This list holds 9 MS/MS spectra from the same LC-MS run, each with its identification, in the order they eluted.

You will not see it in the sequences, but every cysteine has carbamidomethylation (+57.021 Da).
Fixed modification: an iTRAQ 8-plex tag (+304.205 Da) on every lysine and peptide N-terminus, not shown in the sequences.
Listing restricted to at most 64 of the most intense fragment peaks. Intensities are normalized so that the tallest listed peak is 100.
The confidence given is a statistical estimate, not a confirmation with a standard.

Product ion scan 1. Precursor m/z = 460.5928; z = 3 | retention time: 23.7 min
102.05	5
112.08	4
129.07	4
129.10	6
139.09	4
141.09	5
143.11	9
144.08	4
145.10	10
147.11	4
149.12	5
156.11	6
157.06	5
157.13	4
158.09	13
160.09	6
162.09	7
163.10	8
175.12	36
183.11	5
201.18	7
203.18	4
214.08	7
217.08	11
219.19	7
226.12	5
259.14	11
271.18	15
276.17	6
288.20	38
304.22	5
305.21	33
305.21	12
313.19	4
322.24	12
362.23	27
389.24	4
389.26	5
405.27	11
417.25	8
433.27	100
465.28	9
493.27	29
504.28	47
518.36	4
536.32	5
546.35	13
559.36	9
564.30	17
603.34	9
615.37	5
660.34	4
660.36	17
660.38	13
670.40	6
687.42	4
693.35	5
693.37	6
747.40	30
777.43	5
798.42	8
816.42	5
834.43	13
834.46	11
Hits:
1) QLSSGVSEIR 0.90
Labelled peaks:
102.05	5	imm E
112.08	4	none
129.07	4	none
129.10	6	none
139.09	4	none
141.09	5	none
143.11	9	none
144.08	4	none
145.10	10	none
147.11	4	none
149.12	5	none
156.11	6	none
157.06	5	none
157.13	4	none
158.09	13	y1-NH3
160.09	6	none
162.09	7	none
163.10	8	none
175.12	36	y1
183.11	5	none
201.18	7	none
203.18	4	none
214.08	7	none
217.08	11	internal SE
219.19	7	none
226.12	5	none
259.14	11	none
271.18	15	y2-NH3
276.17	6	none
288.20	38	y2
304.22	5	none
305.21	33	none
305.21	12	none
313.19	4	none
322.24	12	none
362.23	27	none
389.24	4	none
389.26	5	none
405.27	11	a1
417.25	8	y3
433.27	100	b1
465.28	9	none
493.27	29	none
504.28	47	y4
518.36	4	a2
536.32	5	none
546.35	13	b2
559.36	9	none
564.30	17	none
603.34	9	y5
615.37	5	b3-H2O
660.34	4	none
660.36	17	y6
660.38	13	none
670.40	6	none
687.42	4	none
693.35	5	none
693.37	6	none
747.40	30	y7
777.43	5	b5
798.42	8	none
816.42	5	y8-H2O
834.43	13	y8
834.46	11	none

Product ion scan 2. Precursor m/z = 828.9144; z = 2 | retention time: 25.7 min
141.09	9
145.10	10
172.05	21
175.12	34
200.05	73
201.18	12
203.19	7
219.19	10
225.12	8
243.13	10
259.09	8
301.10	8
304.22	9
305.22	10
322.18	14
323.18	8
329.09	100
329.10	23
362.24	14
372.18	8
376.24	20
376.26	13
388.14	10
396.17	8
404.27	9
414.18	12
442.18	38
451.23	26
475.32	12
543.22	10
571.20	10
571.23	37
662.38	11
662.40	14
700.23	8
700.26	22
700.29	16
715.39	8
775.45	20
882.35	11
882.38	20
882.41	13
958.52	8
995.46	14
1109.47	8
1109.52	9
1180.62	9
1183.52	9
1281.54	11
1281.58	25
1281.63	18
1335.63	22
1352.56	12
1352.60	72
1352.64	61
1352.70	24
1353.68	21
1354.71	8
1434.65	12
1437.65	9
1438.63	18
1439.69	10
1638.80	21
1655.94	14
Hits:
1) ATANLPSYNMDR 0.90
Labelled peaks:
141.09	9	none
145.10	10	none
172.05	21	none
175.12	34	y1
200.05	73	none
201.18	12	none
203.19	7	none
219.19	10	none
225.12	8	none
243.13	10	none
259.09	8	none
301.10	8	none
304.22	9	none
305.22	10	tag ion
322.18	14	none
323.18	8	none
329.09	100	none
329.10	23	none
362.24	14	none
372.18	8	none
376.24	20	none
376.26	13	b1
388.14	10	none
396.17	8	none
404.27	9	none
414.18	12	none
442.18	38	none
451.23	26	none
475.32	12	none
543.22	10	none
571.20	10	none
571.23	37	none
662.38	11	b4
662.40	14	none
700.23	8	none
700.26	22	none
700.29	16	none
715.39	8	none
775.45	20	b5
882.35	11	none
882.38	20	y7
882.41	13	none
958.52	8	none
995.46	14	y8
1109.47	8	none
1109.52	9	y9
1180.62	9	none
1183.52	9	none
1281.54	11	none
1281.58	25	y11
1281.63	18	none
1335.63	22	none
1352.56	12	none
1352.60	72	none
1352.64	61	none
1352.70	24	none
1353.68	21	none
1354.71	8	none
1434.65	12	none
1437.65	9	none
1438.63	18	none
1439.69	10	none
1638.80	21	none
1655.94	14	none

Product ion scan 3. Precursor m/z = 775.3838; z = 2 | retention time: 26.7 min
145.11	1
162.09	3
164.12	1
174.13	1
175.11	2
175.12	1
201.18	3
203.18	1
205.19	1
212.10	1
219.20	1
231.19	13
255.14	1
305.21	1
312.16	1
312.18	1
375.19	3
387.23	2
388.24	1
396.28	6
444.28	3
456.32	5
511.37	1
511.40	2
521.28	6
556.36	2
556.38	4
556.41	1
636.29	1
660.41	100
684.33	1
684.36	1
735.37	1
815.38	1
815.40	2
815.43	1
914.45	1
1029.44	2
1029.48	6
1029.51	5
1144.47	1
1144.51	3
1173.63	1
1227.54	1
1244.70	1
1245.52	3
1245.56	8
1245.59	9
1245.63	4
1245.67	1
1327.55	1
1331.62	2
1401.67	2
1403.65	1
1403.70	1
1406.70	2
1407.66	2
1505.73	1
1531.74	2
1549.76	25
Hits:
1) TDYMVGSYGPR 0.90
Labelled peaks:
145.11	1	none
162.09	3	none
164.12	1	none
174.13	1	none
175.11	2	none
175.12	1	y1
201.18	3	none
203.18	1	none
205.19	1	none
212.10	1	none
219.20	1	none
231.19	13	none
255.14	1	y2-NH3
305.21	1	tag ion
312.16	1	none
312.18	1	none
375.19	3	none
387.23	2	none
388.24	1	none
396.28	6	none
444.28	3	none
456.32	5	none
511.37	1	none
511.40	2	none
521.28	6	b2
556.36	2	none
556.38	4	none
556.41	1	none
636.29	1	none
660.41	100	none
684.33	1	none
684.36	1	b3
735.37	1	y7
815.38	1	none
815.40	2	b4
815.43	1	none
914.45	1	b5
1029.44	2	none
1029.48	6	y9
1029.51	5	none
1144.47	1	none
1144.51	3	y10
1173.63	1	none
1227.54	1	none
1244.70	1	none
1245.52	3	none
1245.56	8	none
1245.59	9	none
1245.63	4	none
1245.67	1	none
1327.55	1	none
1331.62	2	none
1401.67	2	none
1403.65	1	none
1403.70	1	none
1406.70	2	none
1407.66	2	none
1505.73	1	none
1531.74	2	none
1549.76	25	prec

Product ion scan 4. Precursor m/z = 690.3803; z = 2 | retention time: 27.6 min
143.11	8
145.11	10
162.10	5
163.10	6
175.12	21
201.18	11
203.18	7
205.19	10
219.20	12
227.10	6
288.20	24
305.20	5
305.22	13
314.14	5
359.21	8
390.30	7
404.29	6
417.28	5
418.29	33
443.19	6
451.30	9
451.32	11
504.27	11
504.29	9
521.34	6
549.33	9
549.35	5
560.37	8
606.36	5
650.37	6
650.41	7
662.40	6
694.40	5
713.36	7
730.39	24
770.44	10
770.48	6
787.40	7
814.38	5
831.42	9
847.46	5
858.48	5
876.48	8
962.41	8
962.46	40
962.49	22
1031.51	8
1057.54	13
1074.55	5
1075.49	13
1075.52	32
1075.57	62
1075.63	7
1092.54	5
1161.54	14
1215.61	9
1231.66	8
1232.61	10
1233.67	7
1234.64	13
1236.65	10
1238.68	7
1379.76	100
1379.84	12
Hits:
1) LMTPESEIR 0.98
Labelled peaks:
143.11	8	none
145.11	10	none
162.10	5	none
163.10	6	none
175.12	21	y1
201.18	11	none
203.18	7	none
205.19	10	none
219.20	12	none
227.10	6	none
288.20	24	y2
305.20	5	none
305.22	13	none
314.14	5	none
359.21	8	none
390.30	7	a1
404.29	6	none
417.28	5	none
418.29	33	b1
443.19	6	none
451.30	9	none
451.32	11	none
504.27	11	y4
504.29	9	none
521.34	6	a2
549.33	9	b2
549.35	5	none
560.37	8	none
606.36	5	none
650.37	6	b3
650.41	7	none
662.40	6	none
694.40	5	none
713.36	7	y6-NH3
730.39	24	none
770.44	10	none
770.48	6	none
787.40	7	none
814.38	5	y7-NH3
831.42	9	y7
847.46	5	none
858.48	5	b5-H2O
876.48	8	b5
962.41	8	none
962.46	40	y8
962.49	22	none
1031.51	8	none
1057.54	13	none
1074.55	5	b7-H2O
1075.49	13	none
1075.52	32	none
1075.57	62	none
1075.63	7	none
1092.54	5	b7
1161.54	14	none
1215.61	9	none
1231.66	8	none
1232.61	10	none
1233.67	7	none
1234.64	13	none
1236.65	10	none
1238.68	7	none
1379.76	100	none
1379.84	12	none

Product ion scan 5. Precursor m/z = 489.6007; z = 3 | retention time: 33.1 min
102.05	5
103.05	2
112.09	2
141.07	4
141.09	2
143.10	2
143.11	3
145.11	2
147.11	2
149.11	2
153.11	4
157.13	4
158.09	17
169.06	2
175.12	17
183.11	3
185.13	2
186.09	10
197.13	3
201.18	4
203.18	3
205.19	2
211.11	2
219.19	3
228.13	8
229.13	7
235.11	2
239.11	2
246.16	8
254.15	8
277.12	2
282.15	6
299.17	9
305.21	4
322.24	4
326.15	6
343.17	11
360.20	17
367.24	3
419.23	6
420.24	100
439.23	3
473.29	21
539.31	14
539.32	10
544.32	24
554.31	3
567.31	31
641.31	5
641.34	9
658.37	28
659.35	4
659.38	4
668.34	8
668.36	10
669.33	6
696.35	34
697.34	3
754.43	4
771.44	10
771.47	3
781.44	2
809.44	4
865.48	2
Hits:
1) DFELNALNAR 0.99
Labelled peaks:
102.05	5	imm E
103.05	2	none
112.09	2	imm R-NH3
141.07	4	none
141.09	2	none
143.10	2	none
143.11	3	none
145.11	2	none
147.11	2	none
149.11	2	none
153.11	4	none
157.13	4	internal AL-CO
158.09	17	y1-NH3
169.06	2	none
175.12	17	y1
183.11	3	none
185.13	2	internal AL
186.09	10	internal NA
197.13	3	none
201.18	4	none
203.18	3	none
205.19	2	none
211.11	2	none
219.19	3	none
228.13	8	internal LN
229.13	7	y2-NH3
235.11	2	none
239.11	2	none
246.16	8	y2
254.15	8	none
277.12	2	internal FE
282.15	6	none
299.17	9	internal LNA
305.21	4	tag ion
322.24	4	none
326.15	6	none
343.17	11	y3-NH3
360.20	17	y3
367.24	3	none
419.23	6	none
420.24	100	b1
439.23	3	none
473.29	21	y4
539.31	14	a2
539.32	10	none
544.32	24	y5
554.31	3	none
567.31	31	b2
641.31	5	none
641.34	9	y6-NH3
658.37	28	y6
659.35	4	none
659.38	4	none
668.34	8	none
668.36	10	a3
669.33	6	none
696.35	34	b3
697.34	3	none
754.43	4	y7-NH3
771.44	10	y7
771.47	3	none
781.44	2	a4
809.44	4	b4
865.48	2	none

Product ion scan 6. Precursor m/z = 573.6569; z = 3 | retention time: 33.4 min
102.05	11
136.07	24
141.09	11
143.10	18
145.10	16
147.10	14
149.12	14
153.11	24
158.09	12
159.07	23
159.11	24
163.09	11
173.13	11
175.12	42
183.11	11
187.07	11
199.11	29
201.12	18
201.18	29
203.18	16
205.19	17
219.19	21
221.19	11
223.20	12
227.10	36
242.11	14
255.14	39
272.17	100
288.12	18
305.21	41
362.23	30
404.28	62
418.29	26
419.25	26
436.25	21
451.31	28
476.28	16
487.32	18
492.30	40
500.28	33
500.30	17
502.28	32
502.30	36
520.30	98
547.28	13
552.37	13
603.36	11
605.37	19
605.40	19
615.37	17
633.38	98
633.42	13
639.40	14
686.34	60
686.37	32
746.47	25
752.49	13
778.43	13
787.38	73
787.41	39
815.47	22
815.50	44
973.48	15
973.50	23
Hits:
1) GGTLLSVTGEVEPR 0.99
Labelled peaks:
102.05	11	imm E
136.07	24	none
141.09	11	none
143.10	18	none
145.10	16	none
147.10	14	none
149.12	14	none
153.11	24	none
158.09	12	y1-NH3
159.07	23	none
159.11	24	none
163.09	11	none
173.13	11	internal LS-CO
175.12	42	y1
183.11	11	internal LS-H2O
187.07	11	none
199.11	29	internal EP-CO
201.12	18	internal LS
201.18	29	none
203.18	16	none
205.19	17	none
219.19	21	none
221.19	11	none
223.20	12	none
227.10	36	internal EP
242.11	14	none
255.14	39	y2-NH3
272.17	100	y2
288.12	18	internal TGE
305.21	41	tag ion
362.23	30	b1
404.28	62	none
418.29	26	none
419.25	26	b2
436.25	21	none
451.31	28	none
476.28	16	none
487.32	18	none
492.30	40	a3
500.28	33	y4
500.30	17	none
502.28	32	none
502.30	36	b3-H2O
520.30	98	b3
547.28	13	none
552.37	13	none
603.36	11	none
605.37	19	none
605.40	19	none
615.37	17	b4-H2O
633.38	98	b4
633.42	13	none
639.40	14	none
686.34	60	y6
686.37	32	none
746.47	25	b5
752.49	13	none
778.43	13	none
787.38	73	y7
787.41	39	none
815.47	22	none
815.50	44	b6-H2O
973.48	15	none
973.50	23	y9

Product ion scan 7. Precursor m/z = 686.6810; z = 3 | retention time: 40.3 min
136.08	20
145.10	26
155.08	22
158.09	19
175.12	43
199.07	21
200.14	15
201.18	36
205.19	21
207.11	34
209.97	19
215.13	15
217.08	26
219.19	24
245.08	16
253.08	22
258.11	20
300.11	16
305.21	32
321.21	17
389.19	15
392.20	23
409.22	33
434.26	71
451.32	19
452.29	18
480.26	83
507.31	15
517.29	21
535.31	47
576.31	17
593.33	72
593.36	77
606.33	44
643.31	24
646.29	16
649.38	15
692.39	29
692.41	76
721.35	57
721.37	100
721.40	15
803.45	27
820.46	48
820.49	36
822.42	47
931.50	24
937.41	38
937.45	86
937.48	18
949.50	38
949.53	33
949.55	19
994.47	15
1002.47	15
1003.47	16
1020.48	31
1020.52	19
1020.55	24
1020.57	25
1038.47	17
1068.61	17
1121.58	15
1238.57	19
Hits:
1) ETADTDTAEQVIASFR 0.99
Labelled peaks:
136.08	20	none
145.10	26	none
155.08	22	none
158.09	19	none
175.12	43	y1
199.07	21	internal DT-H2O
200.14	15	none
201.18	36	none
205.19	21	none
207.11	34	none
209.97	19	none
215.13	15	none
217.08	26	internal DT
219.19	24	none
245.08	16	none
253.08	22	none
258.11	20	internal EQ
300.11	16	none
305.21	32	none
321.21	17	none
389.19	15	none
392.20	23	y3-NH3
409.22	33	y3
434.26	71	b1
451.32	19	none
452.29	18	none
480.26	83	y4
507.31	15	a2
517.29	21	b2-H2O
535.31	47	b2
576.31	17	y5-NH3
593.33	72	y5
593.36	77	none
606.33	44	b3
643.31	24	none
646.29	16	none
649.38	15	none
692.39	29	none
692.41	76	y6
721.35	57	none
721.37	100	b4
721.40	15	none
803.45	27	y7-NH3
820.46	48	y7
820.49	36	none
822.42	47	b5
931.50	24	y8-H2O
937.41	38	none
937.45	86	b6
937.48	18	none
949.50	38	y8
949.53	33	none
949.55	19	none
994.47	15	none
1002.47	15	none
1003.47	16	none
1020.48	31	b7-H2O
1020.52	19	none
1020.55	24	y9
1020.57	25	none
1038.47	17	b7
1068.61	17	none
1121.58	15	y10
1238.57	19	b9

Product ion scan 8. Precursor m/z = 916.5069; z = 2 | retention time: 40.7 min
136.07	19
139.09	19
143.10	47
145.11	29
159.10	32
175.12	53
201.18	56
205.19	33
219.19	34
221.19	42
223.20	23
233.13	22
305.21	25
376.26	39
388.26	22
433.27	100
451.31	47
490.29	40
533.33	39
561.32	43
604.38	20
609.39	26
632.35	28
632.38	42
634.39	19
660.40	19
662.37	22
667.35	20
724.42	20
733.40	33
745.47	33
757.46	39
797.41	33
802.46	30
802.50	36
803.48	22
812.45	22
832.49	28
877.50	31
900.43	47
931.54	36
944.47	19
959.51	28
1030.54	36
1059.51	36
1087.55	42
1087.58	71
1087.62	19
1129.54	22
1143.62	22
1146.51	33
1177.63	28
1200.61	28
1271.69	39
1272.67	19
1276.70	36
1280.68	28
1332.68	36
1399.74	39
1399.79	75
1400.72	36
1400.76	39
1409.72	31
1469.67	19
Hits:
1) QGAAIGIPYFTAYR 0.90
Labelled peaks:
136.07	19	imm Y
139.09	19	none
143.10	47	none
145.11	29	none
159.10	32	none
175.12	53	y1
201.18	56	none
205.19	33	none
219.19	34	none
221.19	42	none
223.20	23	none
233.13	22	none
305.21	25	none
376.26	39	none
388.26	22	none
433.27	100	b1
451.31	47	none
490.29	40	b2
533.33	39	a3
561.32	43	none
604.38	20	none
609.39	26	none
632.35	28	none
632.38	42	none
634.39	19	none
660.40	19	none
662.37	22	none
667.35	20	none
724.42	20	none
733.40	33	none
745.47	33	none
757.46	39	none
797.41	33	none
802.46	30	none
802.50	36	none
803.48	22	none
812.45	22	none
832.49	28	none
877.50	31	none
900.43	47	y7-NH3
931.54	36	none
944.47	19	none
959.51	28	none
1030.54	36	y8
1059.51	36	none
1087.55	42	y9
1087.58	71	none
1087.62	19	none
1129.54	22	none
1143.62	22	none
1146.51	33	none
1177.63	28	none
1200.61	28	none
1271.69	39	y11
1272.67	19	none
1276.70	36	none
1280.68	28	none
1332.68	36	none
1399.74	39	y13
1399.79	75	none
1400.72	36	none
1400.76	39	none
1409.72	31	none
1469.67	19	none

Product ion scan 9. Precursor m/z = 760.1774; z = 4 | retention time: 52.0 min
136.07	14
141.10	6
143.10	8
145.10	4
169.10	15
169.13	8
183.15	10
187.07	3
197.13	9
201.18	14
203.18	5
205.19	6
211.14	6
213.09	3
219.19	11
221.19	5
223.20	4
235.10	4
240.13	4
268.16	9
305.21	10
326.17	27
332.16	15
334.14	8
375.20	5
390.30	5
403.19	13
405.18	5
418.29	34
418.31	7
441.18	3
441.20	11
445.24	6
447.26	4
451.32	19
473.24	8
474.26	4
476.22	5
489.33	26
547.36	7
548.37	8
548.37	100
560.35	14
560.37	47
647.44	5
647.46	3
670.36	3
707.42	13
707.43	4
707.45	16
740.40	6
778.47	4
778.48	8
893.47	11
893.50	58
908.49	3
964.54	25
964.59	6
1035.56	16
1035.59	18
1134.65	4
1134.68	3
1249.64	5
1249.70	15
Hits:
1) IAAFADAAVDPIDFPVAPAYAVPK 0.99
Labelled peaks:
136.07	14	imm Y
141.10	6	internal AP-CO
143.10	8	none
145.10	4	none
169.10	15	internal AP
169.13	8	internal PV-CO
183.15	10	none
187.07	3	none
197.13	9	internal PV
201.18	14	none
203.18	5	none
205.19	6	none
211.14	6	none
213.09	3	internal DP
219.19	11	none
221.19	5	none
223.20	4	none
235.10	4	none
240.13	4	internal APA
268.16	9	internal PVA
305.21	10	tag ion
326.17	27	internal DPI
332.16	15	none
334.14	8	internal FAD
375.20	5	none
390.30	5	a1
403.19	13	none
405.18	5	internal AFAD
418.29	34	none
418.31	7	none
441.18	3	none
441.20	11	internal DPID
445.24	6	none
447.26	4	none
451.32	19	y1
473.24	8	internal PIDF
474.26	4	none
476.22	5	none
489.33	26	b2
547.36	7	none
548.37	8	none
548.37	100	y2
560.35	14	none
560.37	47	b3
647.44	5	y3
647.46	3	none
670.36	3	none
707.42	13	none
707.43	4	b4
707.45	16	none
740.40	6	none
778.47	4	none
778.48	8	b5
893.47	11	none
893.50	58	b6
908.49	3	none
964.54	25	b7
964.59	6	none
1035.56	16	none
1035.59	18	b8
1134.65	4	b9
1134.68	3	none
1249.64	5	none
1249.70	15	b10

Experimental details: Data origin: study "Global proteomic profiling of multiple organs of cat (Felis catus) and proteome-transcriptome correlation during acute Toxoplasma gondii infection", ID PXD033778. Sample species: Felis catus. Cats were orally infected with Toxoplasma gondii PRU cysts or given PBS, and six organs were harvested on day 7 post-infection. iTRAQ 8-plex proteomics compared infected and control cats in each organ. Sample details: time: 7 days post-infection. Protease for the digest: trypsin. The measurements were made on TripleTOF 5600.